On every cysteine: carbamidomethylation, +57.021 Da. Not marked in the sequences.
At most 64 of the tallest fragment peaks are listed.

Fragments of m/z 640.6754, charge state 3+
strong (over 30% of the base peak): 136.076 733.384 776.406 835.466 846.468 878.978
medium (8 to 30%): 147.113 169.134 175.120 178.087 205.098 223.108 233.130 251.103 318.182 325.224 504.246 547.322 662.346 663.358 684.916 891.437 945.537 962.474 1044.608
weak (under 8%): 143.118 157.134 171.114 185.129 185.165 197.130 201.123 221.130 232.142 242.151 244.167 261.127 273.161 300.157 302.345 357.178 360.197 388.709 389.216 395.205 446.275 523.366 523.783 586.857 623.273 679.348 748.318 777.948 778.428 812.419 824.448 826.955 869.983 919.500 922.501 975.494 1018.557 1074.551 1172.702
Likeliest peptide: YSN(deam)GEPVKVVIADTTIGR
Probability correct: 98%
Other contenders: n/a
Molecular formula: C84H138N22O29
Calculated mass: 1919.0000 Da
Error: +2.3 ppm
Backbone bonds with an ion: 14 of 17
Measured neutral mass: 1919.004 Da
Residues the ladder does not order: G4-E5, P6-V7, T15-I16
Peak assignments:
mz,ion
136.08,imm(Y)
835.47,y16++
733.38,y7
846.47,y8
878.98,y17++
223.11,a2
662.35,y6
547.32,y5
945.54,y9
1044.61,y10
684.92,y13++
251.10,b2
169.13,int. PV-CO
175.12,y1
325.22,int. PVK
1074.55,b10
446.28,y4
777.95,y15++
232.14,y2
157.13,int. IA-CO
197.13,int. PV
171.11,int. IG
185.13,int. IA
869.98,y17-H2O++
826.96,y16-NH3++
300.16,int. IAD
586.86,y11++
143.12,int. IG-CO
1172.70,y11
748.32,b7

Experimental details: Digested with trypsin.